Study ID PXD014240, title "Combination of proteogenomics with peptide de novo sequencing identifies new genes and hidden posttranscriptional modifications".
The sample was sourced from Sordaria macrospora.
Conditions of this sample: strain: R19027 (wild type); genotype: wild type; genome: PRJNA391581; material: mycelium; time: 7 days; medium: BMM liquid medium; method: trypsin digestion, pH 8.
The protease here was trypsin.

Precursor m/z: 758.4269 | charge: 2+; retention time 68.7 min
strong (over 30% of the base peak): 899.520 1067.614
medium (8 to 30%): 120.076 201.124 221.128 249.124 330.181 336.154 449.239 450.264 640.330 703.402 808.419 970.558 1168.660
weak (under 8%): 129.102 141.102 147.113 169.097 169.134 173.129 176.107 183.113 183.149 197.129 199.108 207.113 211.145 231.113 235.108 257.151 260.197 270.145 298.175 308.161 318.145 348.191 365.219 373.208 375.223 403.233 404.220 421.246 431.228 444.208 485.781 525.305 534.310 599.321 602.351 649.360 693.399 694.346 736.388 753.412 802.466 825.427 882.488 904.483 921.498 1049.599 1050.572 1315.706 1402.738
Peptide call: ISFTPAPVTNLDLK
Est. probability: 99%
Bonds covered: 11 of 13; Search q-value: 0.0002; Protein: Cellular morphogenesis protein (SMACR_00426, A0A8S8ZSJ4); Residues the ladder does not order: I1-S2, N10-L11
Identified fragments: 129.102 y1-H2O; 141.102 internal PA-CO; 147.113 y1; 169.097 internal PA; 169.134 internal PV-CO; 173.129 a2; 183.113 b2-H2O; 197.129 internal PV; 199.108 internal TP; 201.124 b2; 207.113 internal SF-CO; 221.128 internal FT-CO; 231.113 internal FT-H2O; 235.108 internal SF; 249.124 internal FT; 260.197 y2; 270.145 internal TPA; 298.175 internal PVT; 318.145 internal SFT-H2O; 330.181 b3-H2O; 336.154 internal SFT; 348.191 b3; 365.219 internal PAPV; 375.223 y3; 421.246 a4; 431.228 b4-H2O; 444.208 internal TNLD; 449.239 b4; 450.264 y8++; 485.781 y9++; 525.305 y10-H2O++; 534.310 y10++; 599.321 b6-H2O; 602.351 y5; 640.330 internal PVTNLD; 649.360 y12-H2O++; 703.402 y6; 802.466 y7; 882.488 y8-NH3; 899.520 y8; 970.558 y9; 1049.599 y10-H2O; 1050.572 y10-NH3; 1067.614 y10; 1168.660 y11